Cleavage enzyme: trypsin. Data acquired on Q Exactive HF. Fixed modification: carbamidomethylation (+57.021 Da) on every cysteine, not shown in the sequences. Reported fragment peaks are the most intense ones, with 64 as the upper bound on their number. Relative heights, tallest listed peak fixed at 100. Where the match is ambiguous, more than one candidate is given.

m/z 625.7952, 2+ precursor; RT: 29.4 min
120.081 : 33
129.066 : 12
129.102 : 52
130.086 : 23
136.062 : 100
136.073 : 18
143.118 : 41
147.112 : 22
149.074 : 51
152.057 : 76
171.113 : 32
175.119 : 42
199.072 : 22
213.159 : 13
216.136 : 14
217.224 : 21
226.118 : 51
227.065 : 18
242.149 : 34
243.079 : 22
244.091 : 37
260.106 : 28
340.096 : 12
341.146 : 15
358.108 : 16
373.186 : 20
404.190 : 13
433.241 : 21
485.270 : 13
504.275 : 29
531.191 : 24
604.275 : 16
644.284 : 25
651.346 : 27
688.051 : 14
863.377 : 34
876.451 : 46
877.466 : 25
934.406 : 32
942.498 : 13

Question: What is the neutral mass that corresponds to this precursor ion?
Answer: The neutral mass is 1249.576 Da, from (m/z − 1.00728) × 2.

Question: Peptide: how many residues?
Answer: 11 residues long.

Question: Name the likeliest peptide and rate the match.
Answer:
1. MQDPQFAGQTK (prob. 99%)

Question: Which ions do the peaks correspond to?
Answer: 129.102 y1-H2O, 876.451 y8, 120.081 Imm-F, 504.275 y5, 260.106 b2, 651.346 y6, 130.086 y1-NH3, 147.112 y1, 243.079 b2-NH3, 433.241 y4, 373.186 internal PQF, 358.108 b3-NH3, 341.146 internal QDP, 404.190 internal QFAG

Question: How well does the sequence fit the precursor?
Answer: The calculated value is m/z 625.7953, and the resulting error is -0.2 ppm.

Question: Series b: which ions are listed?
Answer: b2.